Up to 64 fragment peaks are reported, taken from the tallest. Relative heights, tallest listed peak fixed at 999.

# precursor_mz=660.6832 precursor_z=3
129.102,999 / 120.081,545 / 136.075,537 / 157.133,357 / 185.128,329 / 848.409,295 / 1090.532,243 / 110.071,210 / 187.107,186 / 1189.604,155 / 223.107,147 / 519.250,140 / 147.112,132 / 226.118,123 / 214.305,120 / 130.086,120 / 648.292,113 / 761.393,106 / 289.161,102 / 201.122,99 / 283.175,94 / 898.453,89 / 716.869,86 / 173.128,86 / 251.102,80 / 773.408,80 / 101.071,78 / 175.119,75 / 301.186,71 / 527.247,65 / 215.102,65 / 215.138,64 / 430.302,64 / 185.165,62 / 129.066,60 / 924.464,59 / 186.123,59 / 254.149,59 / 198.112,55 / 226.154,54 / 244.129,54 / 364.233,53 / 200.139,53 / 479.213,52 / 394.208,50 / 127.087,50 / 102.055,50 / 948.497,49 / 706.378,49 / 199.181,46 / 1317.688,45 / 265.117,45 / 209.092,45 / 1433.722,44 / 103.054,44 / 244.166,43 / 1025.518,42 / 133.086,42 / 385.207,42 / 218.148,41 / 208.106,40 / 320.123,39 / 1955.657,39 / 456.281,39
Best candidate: LASYLDKVK(gg)SLETENR, probability 90%
Mods: a diglycine remnant of ubiquitin on K9
Explained intensity: 40%
Backbone bonds with an ion: 12 of 15
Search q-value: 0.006
From protein: Keratin, type I cytoskeletal 18 (Krt18, P05784)
Protein positions: 83-98
Protein's organism: Mus musculus
Peak annotations: 102.055 is imm. E | 136.075 is imm. Y | 157.133 is a2 | 175.119 is y1 | 185.128 is b2 | 244.166 is a3 | 254.149 is b3-H2O | 289.161 is y2 | 456.281 is internal-LDKV | 479.213 is internal-SYLD | 519.250 is y4 | 648.292 is y5 | 716.869 is y11++ | 761.393 is y6 | 773.408 is y12++ | 848.409 is y7 | 898.453 is y14++ | 1090.532 is y8 | 1189.604 is y9 | 1317.688 is y10

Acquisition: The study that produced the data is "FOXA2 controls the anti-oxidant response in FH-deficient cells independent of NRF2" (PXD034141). Taxon: Mus musculus. Sample conditions: strain: Fh1fl/fl cell line; material: cells; genotype: wild type (Fh1 floxed); time: 48 hours culture; extract: RIME immunoprecipitation, on-bead tryptic digest. Protease used: trypsin. Instrument and fragmentation method: Q Exactive HF, HCD.